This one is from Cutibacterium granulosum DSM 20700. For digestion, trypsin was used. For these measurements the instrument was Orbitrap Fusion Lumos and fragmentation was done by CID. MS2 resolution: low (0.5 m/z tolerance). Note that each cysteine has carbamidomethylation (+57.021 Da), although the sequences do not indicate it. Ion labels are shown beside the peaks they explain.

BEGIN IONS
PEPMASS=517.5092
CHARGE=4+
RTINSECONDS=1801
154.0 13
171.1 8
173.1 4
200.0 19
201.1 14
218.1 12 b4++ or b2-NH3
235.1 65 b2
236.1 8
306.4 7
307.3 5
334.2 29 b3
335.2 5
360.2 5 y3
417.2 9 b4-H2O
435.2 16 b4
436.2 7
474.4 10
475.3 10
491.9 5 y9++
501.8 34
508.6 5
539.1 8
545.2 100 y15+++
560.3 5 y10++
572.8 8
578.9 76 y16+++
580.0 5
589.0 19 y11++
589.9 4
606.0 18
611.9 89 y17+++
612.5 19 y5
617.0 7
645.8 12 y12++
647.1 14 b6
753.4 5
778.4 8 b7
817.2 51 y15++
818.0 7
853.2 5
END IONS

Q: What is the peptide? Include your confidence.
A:
1) SM(ox)VTPDMIGHTIGVHDGRK, probability 0.99

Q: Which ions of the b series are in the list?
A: b2, b3, b4, b6 and b7.

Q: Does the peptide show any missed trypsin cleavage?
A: Number missed: 1, directly after R18.

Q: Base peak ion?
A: At m/z 545.2 the ion is y15+++, which denotes the last 15 residues (PDMIGHTIGVHDGRK), charge 3+.